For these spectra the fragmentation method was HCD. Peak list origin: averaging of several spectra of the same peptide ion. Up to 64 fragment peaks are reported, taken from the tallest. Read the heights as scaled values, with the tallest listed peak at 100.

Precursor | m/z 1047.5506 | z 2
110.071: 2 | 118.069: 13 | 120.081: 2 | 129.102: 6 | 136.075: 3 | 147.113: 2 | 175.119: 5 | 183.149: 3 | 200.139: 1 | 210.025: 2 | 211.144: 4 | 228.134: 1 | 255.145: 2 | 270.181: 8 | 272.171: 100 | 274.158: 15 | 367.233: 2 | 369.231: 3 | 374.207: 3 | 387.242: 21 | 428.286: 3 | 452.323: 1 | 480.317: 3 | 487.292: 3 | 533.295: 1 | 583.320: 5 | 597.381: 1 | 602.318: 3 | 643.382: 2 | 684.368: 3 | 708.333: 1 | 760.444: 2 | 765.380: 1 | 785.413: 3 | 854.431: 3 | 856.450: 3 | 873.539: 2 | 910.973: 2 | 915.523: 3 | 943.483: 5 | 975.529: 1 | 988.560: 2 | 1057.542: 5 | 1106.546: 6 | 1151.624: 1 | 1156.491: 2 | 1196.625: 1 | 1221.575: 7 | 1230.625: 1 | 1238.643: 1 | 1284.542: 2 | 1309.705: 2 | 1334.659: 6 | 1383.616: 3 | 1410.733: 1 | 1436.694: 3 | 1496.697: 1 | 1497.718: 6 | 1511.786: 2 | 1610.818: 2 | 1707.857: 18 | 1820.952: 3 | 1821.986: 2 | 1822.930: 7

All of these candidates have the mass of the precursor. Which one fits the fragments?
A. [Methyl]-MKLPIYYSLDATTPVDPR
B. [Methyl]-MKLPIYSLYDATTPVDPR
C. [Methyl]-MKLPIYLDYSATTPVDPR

[Methyl]-MKLPIYLDYSATTPVDPR, labeled C.

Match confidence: confident, 99%
Fragment matches: 118.069 -> a1+; 136.075 -> immonium Y; 175.119 -> y1+; 183.149 -> LP-CO internal; 211.144 -> LP internal; 255.145 -> y2-NH3+; 272.171 -> y2+; 274.158 -> b2+; 369.231 -> b3-H2O+; 374.207 -> PIY internal; 387.242 -> b3+; 452.323 -> KLPI internal; 487.292 -> LPIY internal; 583.320 -> y5+; 597.381 -> b5+; 602.318 -> PIYLD internal; 684.368 -> y6+; 760.444 -> b6+; 765.380 -> PIYLDY internal; 785.413 -> y7+; 856.450 -> y8+; 873.539 -> b7+; 910.973 -> y16++; 943.483 -> y9+; 988.560 -> b8+; 1106.546 -> y10+; 1151.624 -> b9+; 1221.575 -> y11+; 1238.643 -> b10+; 1309.705 -> b11+; 1334.659 -> y12+; 1410.733 -> b12+; 1497.718 -> y13+; 1511.786 -> b13+; 1610.818 -> y14+; 1820.952 -> y16+; 1821.986 -> y16+ M+1; 1822.930 -> b16+